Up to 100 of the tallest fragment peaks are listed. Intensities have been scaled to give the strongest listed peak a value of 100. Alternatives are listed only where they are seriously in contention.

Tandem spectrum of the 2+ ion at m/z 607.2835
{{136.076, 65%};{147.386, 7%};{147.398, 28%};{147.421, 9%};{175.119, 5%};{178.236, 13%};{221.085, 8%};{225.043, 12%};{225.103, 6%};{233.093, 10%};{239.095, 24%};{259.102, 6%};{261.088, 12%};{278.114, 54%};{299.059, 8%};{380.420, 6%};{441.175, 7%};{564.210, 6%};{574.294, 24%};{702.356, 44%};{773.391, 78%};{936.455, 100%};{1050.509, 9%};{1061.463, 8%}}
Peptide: YNYAQEQAAR, near certain, 99%
PTMs: none
Formula: C52H76N16O18
Precursor error: +0.1 ppm
Bonds covered: 6 of 9
Protein match: WD repeat-containing protein 46 (LOC113504504, A0A7E5WQK5)
Species: Trichoplusia ni
Order not fixed by the main ion series: E6-A9
Fragment ions: 175.12 -> y1, 574.29 -> y5, 702.36 -> y6, 773.39 -> y7, 936.46 -> y8, 1050.51 -> y9, 278.11 -> b2, 441.18 -> b3, 261.09 -> b2-NH3, 136.08 -> imm(Y)

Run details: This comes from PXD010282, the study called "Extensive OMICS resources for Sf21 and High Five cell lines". The study covers Spodoptera frugiperda and Trichoplusia ni. Conditions of this sample: strain: High Five; material: cells; extract: tryptic peptides, high pH reversed-phase prefractionated; method: MaxQuant Andromeda peak list, HCD FTMS. Digestion enzyme: trypsin. The software merged each recognised isotope cluster into one peak at charge 1.